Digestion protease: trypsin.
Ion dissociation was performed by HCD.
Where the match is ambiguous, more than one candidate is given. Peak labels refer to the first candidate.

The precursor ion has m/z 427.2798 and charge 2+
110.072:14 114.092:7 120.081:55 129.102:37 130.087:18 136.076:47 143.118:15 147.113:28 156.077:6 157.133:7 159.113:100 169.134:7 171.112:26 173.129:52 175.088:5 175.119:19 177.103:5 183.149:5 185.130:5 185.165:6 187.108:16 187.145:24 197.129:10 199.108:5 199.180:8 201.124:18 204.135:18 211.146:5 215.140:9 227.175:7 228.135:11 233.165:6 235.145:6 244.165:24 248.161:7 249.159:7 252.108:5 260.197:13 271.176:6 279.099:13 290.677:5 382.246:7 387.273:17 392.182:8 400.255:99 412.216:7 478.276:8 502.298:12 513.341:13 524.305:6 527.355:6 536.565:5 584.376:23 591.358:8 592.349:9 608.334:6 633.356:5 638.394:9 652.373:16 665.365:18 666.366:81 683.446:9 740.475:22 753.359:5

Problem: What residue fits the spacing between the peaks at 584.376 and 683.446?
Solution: Observed 99.070, residue mass 99.068, matched to valine (V).

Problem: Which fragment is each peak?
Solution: y1 (147.113), y2 (204.135), y4 (400.255), y5 (513.341), y6 (584.376), y7 (683.446), y8 (740.475), b2 (171.112), y1-H2O (129.102), y1-NH3 (130.087), y2-NH3 (187.108), y4-H2O (382.246), a2 (143.118), internal GVA (228.135)

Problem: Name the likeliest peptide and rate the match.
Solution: LGVAIPVGK
Certainty: 99%

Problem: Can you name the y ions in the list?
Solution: y1, y2, y4, y5, y6, y7 and y8.

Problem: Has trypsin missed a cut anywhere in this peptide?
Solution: The peptide contains none.

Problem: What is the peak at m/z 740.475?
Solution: The peak at m/z 740.475 belongs to y8, i.e. the last 8 residues (GVAIPVGK), charge 1+.

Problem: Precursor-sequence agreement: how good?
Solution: Error in ppm: +2.1 (calculated m/z 427.2789).